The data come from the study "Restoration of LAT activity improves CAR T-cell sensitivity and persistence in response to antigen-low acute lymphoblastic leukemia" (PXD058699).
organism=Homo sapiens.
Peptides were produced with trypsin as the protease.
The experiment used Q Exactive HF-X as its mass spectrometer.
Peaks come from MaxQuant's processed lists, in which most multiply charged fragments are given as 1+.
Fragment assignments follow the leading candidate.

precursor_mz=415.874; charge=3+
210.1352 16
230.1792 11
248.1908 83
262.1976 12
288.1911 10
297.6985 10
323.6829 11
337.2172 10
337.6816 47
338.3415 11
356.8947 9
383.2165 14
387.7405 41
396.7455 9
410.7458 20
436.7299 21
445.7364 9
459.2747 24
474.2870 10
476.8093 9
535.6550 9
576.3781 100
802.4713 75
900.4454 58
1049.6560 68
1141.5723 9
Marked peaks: y2 +PK(+4) = 248.1908, y4 +PE = 474.2870, b2 +R(+6)V = 262.1976, y2-18 = 230.1792, b5-98^2+ = 337.6816, b7-98 = 900.4454, precursor-98^3+ = 383.2165
Best match: R(+6)VS(ph)R(+6)T(ph)PEPK(+4) (0.70)